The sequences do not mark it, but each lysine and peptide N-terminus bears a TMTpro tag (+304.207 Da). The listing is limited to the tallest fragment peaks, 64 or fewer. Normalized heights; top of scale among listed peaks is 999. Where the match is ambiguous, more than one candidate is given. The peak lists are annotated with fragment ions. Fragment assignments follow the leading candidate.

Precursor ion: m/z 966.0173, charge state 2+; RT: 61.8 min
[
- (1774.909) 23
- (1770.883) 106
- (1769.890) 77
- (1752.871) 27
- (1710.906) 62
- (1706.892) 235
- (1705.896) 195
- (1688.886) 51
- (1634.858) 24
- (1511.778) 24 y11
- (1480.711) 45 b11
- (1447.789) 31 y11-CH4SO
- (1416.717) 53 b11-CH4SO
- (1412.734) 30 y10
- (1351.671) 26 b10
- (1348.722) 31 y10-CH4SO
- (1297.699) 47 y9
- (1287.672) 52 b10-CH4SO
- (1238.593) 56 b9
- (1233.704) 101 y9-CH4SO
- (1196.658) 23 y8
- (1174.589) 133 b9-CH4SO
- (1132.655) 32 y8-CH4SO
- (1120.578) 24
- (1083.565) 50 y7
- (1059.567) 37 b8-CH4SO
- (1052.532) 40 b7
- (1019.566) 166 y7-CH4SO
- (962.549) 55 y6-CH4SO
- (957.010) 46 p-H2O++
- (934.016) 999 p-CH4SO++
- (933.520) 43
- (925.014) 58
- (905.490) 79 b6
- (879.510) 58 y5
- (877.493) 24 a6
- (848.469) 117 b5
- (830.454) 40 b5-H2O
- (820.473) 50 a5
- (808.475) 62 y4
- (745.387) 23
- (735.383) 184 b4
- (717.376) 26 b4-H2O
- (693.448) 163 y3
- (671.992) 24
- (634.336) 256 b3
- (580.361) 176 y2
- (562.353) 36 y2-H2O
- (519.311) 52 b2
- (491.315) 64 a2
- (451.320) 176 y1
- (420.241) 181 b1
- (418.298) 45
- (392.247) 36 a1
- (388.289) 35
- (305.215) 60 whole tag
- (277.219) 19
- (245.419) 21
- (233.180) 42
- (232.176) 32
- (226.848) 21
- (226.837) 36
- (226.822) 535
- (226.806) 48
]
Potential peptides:
- DVDTLGM[+15.9949]ADIEK (99%)
Molecular formula: C70[13C]14H141N15[15N]4O29S
Intensity explained: 68%
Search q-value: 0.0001
Measured neutral mass: 1930.020 Da

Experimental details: Digestion of the proteins employed trypsin. The data come from Orbitrap Fusion Lumos.